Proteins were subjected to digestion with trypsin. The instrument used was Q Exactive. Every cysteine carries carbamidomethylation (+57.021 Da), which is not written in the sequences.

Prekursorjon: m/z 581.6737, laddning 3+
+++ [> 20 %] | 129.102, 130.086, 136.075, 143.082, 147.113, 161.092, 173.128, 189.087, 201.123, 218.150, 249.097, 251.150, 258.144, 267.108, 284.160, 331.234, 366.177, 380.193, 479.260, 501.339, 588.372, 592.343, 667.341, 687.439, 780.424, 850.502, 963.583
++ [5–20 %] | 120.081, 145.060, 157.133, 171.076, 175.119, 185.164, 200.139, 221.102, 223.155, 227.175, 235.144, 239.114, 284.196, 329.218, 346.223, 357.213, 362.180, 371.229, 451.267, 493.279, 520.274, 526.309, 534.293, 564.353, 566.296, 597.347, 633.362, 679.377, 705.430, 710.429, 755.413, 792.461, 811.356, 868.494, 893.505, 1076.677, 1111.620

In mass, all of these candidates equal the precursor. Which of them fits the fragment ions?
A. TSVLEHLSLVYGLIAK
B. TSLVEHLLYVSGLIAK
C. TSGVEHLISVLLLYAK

(B)
The b and y ions that match come to 9 for A, 13 for B and 3 for C.

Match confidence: 99%
Annotation: 136.075: Imm-Y | 161.092: a2 | 218.150: y2 | 588.372: y6 | 189.087: b2 | 147.113: y1 | 129.102: y1-H2O | 267.108: internal-EH | 331.234: y3 | 366.177: internal-VEH | 850.502: y8 | 258.144: internal-SGL | 380.193: internal-EHL | 479.260: internal-LVEH | 963.583: y9 | 284.160: b3-H2O | 251.150: internal-HL | 130.086: y1-NH3 | 687.439: y7 | 780.424: b7 | 201.123: y2-NH3 | 667.341: b6 | 249.097: internal-EH-H2O | 501.339: y5 | 371.229: internal-SGLI | 1076.677: y10 | 223.155: internal-HL-CO | 200.139: y2-H2O | 362.180: internal-EHL-H2O | 239.114: internal-EH-CO | 171.076: b2-H2O | 893.505: b8 | 493.279: internal-EHLL | 145.060: internal-SG | 357.213: internal-VSGL | 284.196: internal-GLI | 227.175: internal-LL